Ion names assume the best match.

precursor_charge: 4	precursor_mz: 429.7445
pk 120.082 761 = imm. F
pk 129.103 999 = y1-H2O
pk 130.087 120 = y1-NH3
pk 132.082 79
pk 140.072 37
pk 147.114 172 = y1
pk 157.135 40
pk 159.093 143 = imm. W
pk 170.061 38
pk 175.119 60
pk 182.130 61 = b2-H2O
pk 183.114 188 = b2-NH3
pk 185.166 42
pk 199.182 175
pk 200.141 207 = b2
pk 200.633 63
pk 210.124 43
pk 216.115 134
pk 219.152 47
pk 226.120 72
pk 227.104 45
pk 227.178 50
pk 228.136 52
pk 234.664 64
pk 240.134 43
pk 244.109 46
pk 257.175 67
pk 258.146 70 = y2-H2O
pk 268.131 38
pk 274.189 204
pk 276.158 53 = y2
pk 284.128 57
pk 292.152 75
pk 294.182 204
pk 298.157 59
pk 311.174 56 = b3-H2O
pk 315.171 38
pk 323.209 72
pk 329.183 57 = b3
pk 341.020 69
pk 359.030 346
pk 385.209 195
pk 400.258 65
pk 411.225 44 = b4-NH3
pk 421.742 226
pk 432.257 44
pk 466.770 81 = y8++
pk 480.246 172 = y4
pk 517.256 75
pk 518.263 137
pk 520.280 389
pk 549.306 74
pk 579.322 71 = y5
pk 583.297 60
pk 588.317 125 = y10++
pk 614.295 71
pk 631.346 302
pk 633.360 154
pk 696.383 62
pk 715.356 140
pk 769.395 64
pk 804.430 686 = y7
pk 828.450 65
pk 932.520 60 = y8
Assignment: AKEVLGWKPQVGFEK - 99%
PTMs: none | Molecular formula: C81H126N20O21 | Share of listed intensity explained: 48% | Species: Arabidopsis thaliana | Precursor neutral mass: 1714.949 Da | Order not shown by the fragments: A1-K2, V4-L5, G6-W7, P9-Q10, G12-F13

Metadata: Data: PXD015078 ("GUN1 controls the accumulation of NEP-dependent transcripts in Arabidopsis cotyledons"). Species sampled: Arabidopsis thaliana. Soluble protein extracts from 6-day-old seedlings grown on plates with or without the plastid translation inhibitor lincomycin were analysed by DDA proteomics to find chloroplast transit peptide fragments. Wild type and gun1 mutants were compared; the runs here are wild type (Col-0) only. The sample: strain: Col-0; genotype: wild type; material: seedlings (cotyledons); treatment: lincomycin; time: 6 days after sowing; extract: soluble protein fraction. The digest was prepared with trypsin. Instrument: Q Exactive.